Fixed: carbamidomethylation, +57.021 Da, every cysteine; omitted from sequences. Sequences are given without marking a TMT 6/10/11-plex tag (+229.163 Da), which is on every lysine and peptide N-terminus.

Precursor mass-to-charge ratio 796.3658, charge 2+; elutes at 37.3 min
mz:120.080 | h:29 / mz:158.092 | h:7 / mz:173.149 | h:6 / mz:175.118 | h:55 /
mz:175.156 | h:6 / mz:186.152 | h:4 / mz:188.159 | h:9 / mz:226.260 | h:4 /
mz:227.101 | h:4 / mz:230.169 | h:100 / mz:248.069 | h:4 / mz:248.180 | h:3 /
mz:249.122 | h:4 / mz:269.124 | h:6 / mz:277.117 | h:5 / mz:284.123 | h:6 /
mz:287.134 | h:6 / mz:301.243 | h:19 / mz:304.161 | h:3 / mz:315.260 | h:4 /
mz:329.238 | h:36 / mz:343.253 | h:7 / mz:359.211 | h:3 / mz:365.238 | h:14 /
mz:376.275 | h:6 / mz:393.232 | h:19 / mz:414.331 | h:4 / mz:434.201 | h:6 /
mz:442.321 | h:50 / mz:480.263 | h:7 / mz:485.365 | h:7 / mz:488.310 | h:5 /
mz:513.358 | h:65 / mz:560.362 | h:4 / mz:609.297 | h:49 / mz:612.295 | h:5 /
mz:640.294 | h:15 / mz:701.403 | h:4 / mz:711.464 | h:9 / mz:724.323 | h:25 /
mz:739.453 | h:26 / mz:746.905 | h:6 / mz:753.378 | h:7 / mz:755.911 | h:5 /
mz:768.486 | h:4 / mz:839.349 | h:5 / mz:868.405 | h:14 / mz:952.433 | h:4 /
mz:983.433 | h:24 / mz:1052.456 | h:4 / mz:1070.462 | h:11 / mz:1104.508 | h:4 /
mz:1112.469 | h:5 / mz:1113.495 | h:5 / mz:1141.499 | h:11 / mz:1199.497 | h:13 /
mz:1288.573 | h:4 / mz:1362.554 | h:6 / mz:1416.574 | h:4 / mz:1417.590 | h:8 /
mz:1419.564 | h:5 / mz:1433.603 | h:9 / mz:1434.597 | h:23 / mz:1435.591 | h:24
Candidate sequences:
1. YSCIDDSAFER | 99%
Mods: only the fixed ones; Formula: C65[13C]4H103N16[15N]O24S; Calculated mass: 1590.7187 Da; Matched intensity: 53%; Protein: mRNA (2'-O-methyladenosine-N(6)-)-methyltransferase (PCIF1, Q9H4Z3); Residues: 453-463; Organism: Homo sapiens; Precursor neutral mass: 1590.717 Da; Order not shown by the fragments: none
Peak annotations:
mz:120.080 | h:29 | ann:imm. F / mz:158.092 | h:7 | ann:y1-NH3+ / mz:173.149 | h:6 | ann:? / mz:175.118 | h:55 | ann:y1+ /
mz:175.156 | h:6 | ann:? / mz:186.152 | h:4 | ann:? / mz:188.159 | h:9 | ann:? / mz:226.260 | h:4 | ann:? /
mz:227.101 | h:4 | ann:? / mz:230.169 | h:100 | ann:cleaved tag / mz:248.069 | h:4 | ann:int. SC / mz:248.180 | h:3 | ann:? /
mz:249.122 | h:4 | ann:int. FE-CO / mz:269.124 | h:6 | ann:? / mz:277.117 | h:5 | ann:int. FE / mz:284.123 | h:6 | ann:? /
mz:287.134 | h:6 | ann:y2-NH3+ / mz:301.243 | h:19 | ann:? / mz:304.161 | h:3 | ann:y2+ / mz:315.260 | h:4 | ann:? /
mz:329.238 | h:36 | ann:? / mz:343.253 | h:7 | ann:? / mz:359.211 | h:3 | ann:? / mz:365.238 | h:14 | ann:a1+ /
mz:376.275 | h:6 | ann:? / mz:393.232 | h:19 | ann:b1+ / mz:414.331 | h:4 | ann:? / mz:434.201 | h:6 | ann:y3-NH3+ /
mz:442.321 | h:50 | ann:? / mz:480.263 | h:7 | ann:b2+ / mz:485.365 | h:7 | ann:? / mz:488.310 | h:5 | ann:? /
mz:513.358 | h:65 | ann:? / mz:560.362 | h:4 | ann:? / mz:609.297 | h:49 | ann:y5+ / mz:612.295 | h:5 | ann:a3+ /
mz:640.294 | h:15 | ann:b3+ / mz:701.403 | h:4 | ann:? / mz:711.464 | h:9 | ann:? / mz:724.323 | h:25 | ann:y6+ /
mz:739.453 | h:26 | ann:? / mz:746.905 | h:6 | ann:? / mz:753.378 | h:7 | ann:b4+ / mz:755.911 | h:5 | ann:? /
mz:768.486 | h:4 | ann:? / mz:839.349 | h:5 | ann:y7+ / mz:868.405 | h:14 | ann:b5+ / mz:952.433 | h:4 | ann:y8+ /
mz:983.433 | h:24 | ann:b6+ / mz:1052.456 | h:4 | ann:b7-H2O+ / mz:1070.462 | h:11 | ann:b7+ / mz:1104.508 | h:4 | ann:? /
mz:1112.469 | h:5 | ann:y9+ / mz:1113.495 | h:5 | ann:? / mz:1141.499 | h:11 | ann:b8+ / mz:1199.497 | h:13 | ann:y10+ /
mz:1288.573 | h:4 | ann:b9+ / mz:1362.554 | h:6 | ann:? / mz:1416.574 | h:4 | ann:? / mz:1417.590 | h:8 | ann:? /
mz:1419.564 | h:5 | ann:? / mz:1433.603 | h:9 | ann:? / mz:1434.597 | h:23 | ann:? / mz:1435.591 | h:24 | ann:?

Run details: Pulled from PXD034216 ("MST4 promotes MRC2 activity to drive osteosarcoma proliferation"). The sample comes from Homo sapiens. Sample details: strain: SaOS-2; material: osteosarcoma cells; tmt mix: MST4 overexpression and empty vector control, three replicates each. The enzyme used for digestion was trypsin. The mass spectrometer used was Orbitrap Fusion, with HCD as the fragmentation method.